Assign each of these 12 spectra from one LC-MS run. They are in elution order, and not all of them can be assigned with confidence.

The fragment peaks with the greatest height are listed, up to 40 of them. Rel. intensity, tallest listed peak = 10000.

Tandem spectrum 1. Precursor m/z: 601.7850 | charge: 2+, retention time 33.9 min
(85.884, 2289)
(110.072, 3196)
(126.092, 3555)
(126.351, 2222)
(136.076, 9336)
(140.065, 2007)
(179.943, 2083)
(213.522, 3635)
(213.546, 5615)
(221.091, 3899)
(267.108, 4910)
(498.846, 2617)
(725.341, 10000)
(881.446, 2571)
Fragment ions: 725.341: y5 | 881.446: y7 | 221.091: b2 | 126.092: imm. K(ac)-NH3 | 136.076: imm. Y
Potential peptides: {"YGTGVGYC(cam)K(ac)R": "90%"}
Precursor error: +0.4 ppm
Species: Mus musculus

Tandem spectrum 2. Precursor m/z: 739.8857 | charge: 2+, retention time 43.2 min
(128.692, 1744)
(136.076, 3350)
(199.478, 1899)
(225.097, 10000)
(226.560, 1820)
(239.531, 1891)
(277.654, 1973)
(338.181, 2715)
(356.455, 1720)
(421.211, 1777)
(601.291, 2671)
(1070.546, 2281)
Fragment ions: 601.291: y4 | 1070.546: y8 | 225.097: b2 | 338.181: b3 | 421.211: y3-NH3 | 136.076: imm. Y
Potential peptides: {"SHLAK(ac)EGLYQYK": "90%"}
Precursor error: +0.2 ppm
Species: Mus musculus

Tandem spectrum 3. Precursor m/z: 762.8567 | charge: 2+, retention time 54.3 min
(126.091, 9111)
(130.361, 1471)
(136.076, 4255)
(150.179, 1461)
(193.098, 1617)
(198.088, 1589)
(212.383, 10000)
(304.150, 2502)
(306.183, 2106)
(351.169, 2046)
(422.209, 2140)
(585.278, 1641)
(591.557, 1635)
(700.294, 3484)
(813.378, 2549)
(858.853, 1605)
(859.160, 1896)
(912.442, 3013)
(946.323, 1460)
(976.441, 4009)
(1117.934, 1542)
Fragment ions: 422.209: y3 | 700.294: y5 | 813.378: y6 | 976.441: y7 | 912.442: y7-CH4SO | 198.088: b3-H2O | 126.091: imm. K(ac)-NH3 | 136.076: imm. Y
Potential peptides: {"ASGYK(ac)YLDYM(ox)QK": "90%"}
Precursor error: +1.5 ppm
Species: Mus musculus

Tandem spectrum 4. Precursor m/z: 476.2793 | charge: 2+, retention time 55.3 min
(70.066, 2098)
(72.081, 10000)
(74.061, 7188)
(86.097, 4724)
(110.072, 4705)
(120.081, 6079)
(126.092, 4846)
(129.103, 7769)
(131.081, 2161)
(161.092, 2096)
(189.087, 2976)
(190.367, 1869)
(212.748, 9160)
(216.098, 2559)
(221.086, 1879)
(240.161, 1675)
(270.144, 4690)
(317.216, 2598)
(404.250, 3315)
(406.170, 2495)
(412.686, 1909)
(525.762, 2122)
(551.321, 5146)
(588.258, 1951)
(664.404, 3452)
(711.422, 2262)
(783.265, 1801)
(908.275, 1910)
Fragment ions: 317.216: y2 | 404.250: y3 | 551.321: y4 | 664.404: y5 | 189.087: b2 | 129.103: y1-H2O | 270.144: b3-H2O | 74.061: a1 | 161.092: a2 | 72.081: imm. V | 86.097: imm. L/I | 120.081: imm. F | 126.092: imm. K(ac)-NH3
Potential peptides: {"TSVLFSK(ac)K": "98%"}
Precursor error: +0.4 ppm
Species: Mus musculus

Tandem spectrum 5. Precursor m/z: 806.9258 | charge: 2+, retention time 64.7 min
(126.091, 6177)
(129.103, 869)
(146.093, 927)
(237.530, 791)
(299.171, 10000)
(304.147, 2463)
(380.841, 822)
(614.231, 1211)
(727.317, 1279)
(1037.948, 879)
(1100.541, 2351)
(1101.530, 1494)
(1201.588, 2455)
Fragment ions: 1100.541: y9 | 1201.588: y10 | 299.171: b3 | 129.103: y1-H2O | 614.231: internal PEEEE | 727.317: internal PEEEEI | 126.091: imm. K(ac)-NH3
Potential peptides: {"GAK(ac)LTPEEEEILNK": "60%"}

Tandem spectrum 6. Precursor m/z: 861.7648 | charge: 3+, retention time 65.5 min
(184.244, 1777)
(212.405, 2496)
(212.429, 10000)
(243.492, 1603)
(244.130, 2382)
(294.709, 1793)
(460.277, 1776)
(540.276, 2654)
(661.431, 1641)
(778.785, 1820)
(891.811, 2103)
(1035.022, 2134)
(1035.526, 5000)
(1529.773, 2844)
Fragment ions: 460.277: y4 | 1529.773: y14 | 1035.022: y20++ | 244.130: b3 | 540.276: internal PGGSK(ac)A | 1035.526: y20++ 13C
Potential peptides: {"SGVAEAPGGSK(ac)APSIDGKEDLDLAEK": "55%", "SGVAEAPGGSKAPSIDGK(ac)EDLDLAEK": "5%"}

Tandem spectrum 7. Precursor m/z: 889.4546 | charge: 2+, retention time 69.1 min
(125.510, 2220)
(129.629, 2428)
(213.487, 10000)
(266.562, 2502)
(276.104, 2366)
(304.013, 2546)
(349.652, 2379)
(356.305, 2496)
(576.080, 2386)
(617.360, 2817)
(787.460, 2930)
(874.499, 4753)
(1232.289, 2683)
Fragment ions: 617.360: y5 | 787.460: y6 | 874.499: y7
Potential peptides: {"ELTGDM(ox)QLSK(ac)SEILR": "60%"}

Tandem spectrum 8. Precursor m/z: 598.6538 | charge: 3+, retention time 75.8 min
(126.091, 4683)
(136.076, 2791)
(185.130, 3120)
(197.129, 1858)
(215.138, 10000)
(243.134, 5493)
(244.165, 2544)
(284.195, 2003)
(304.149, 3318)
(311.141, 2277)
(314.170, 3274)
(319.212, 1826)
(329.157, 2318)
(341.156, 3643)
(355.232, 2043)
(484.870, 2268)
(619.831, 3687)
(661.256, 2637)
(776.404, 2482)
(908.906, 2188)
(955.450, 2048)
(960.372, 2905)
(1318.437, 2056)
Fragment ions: 244.165: y2 | 619.831: y10++ | 776.404: y13++ | 243.134: b2 | 314.170: b3 | 215.138: a2 | 185.130: internal AL | 284.195: internal LK(ac) | 126.091: imm. K(ac)-NH3
Potential peptides: {"LEALELK(ac)EC(cam)LAHTPK": "90%"}
Precursor error: +0.1 ppm
Species: Mus musculus

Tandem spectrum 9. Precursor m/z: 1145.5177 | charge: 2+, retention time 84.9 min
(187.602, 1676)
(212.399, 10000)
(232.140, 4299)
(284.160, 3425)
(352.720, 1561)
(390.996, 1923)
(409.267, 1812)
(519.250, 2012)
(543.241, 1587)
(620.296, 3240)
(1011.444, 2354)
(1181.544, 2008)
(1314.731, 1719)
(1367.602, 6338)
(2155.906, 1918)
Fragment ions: 232.140: y2 | 519.250: y5 | 620.296: y6 | 1011.444: y9 | 1181.544: y10 | 1367.602: y12 | 284.160: b3-H2O
Potential peptides: {"TTVFSC(cam)NLGEK(ac)FDETTADGR": "90%"}
Precursor error: -0.5 ppm
Species: Mus musculus

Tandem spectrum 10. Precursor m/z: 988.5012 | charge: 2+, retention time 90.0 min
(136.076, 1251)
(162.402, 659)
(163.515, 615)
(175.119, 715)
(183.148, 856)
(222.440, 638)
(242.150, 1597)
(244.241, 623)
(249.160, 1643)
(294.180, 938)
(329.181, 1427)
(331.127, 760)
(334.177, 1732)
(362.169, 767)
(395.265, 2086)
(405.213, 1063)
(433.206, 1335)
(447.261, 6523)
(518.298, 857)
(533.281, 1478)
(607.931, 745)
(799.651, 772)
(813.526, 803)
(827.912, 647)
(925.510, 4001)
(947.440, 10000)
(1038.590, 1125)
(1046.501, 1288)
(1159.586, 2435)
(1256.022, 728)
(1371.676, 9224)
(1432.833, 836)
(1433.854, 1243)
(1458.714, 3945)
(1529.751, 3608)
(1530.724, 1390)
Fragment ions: 175.119: y1 | 533.281: y4 | 947.440: y8 | 1046.501: y9 | 1159.586: y10 | 1371.676: y12 | 1458.714: y13 | 1529.751: y14 | 447.261: b3 | 518.298: b4 | 249.160: a2 | 242.150: internal K(ac)A | 329.181: internal K(ac)AS | 334.177: internal YK(ac) | 405.213: internal YK(ac)A | 136.076: imm. Y
Potential peptides: {"LYK(ac)ASPDLVPMGEWTAR": "95%"}
Precursor error: +0.3 ppm
Species: Mus musculus

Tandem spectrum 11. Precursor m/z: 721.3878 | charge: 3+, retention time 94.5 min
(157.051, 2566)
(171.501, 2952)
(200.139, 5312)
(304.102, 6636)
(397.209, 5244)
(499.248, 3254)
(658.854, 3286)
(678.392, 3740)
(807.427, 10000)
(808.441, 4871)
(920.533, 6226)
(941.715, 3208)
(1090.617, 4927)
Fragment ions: 678.392: y5 | 807.427: y6 | 920.533: y7 | 1090.617: y8 | 658.854: y10++ | 499.248: b5
Potential peptides: {"LAQGEYIAPEK(ac)IENIYLR": "90%"}
Precursor error: -0.2 ppm
Species: Mus musculus

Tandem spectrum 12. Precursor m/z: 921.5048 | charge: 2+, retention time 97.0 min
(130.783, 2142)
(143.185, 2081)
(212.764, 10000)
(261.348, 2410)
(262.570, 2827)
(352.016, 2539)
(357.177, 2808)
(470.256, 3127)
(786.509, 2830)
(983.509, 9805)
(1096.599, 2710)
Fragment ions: 983.509: y8 | 1096.599: y9 | 357.177: b3 | 470.256: b4
Potential peptides: {"LDQLIYIPLPDEK(ac)SR": "90%"}
Precursor error: +0.9 ppm
Species: Mus musculus

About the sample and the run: The material is from Mus musculus. The study follows how protein lysine acetylation changes during differentiation of mouse 3T3-L1 preadipocytes into mature adipocytes. Cells were sampled at the start of differentiation (day 0), an intermediate stage (day 5) and a terminal stage (day 10) in triplicate, and acetylated peptides were enriched and quantified label-free. Sample conditions: strain: 3T3-L1; material: differentiating adipocyte cells; extract: acetyl-lysine peptide immunoaffinity enrichment. Digestion of the proteins employed trypsin. Instrument for these spectra: Q Exactive HF.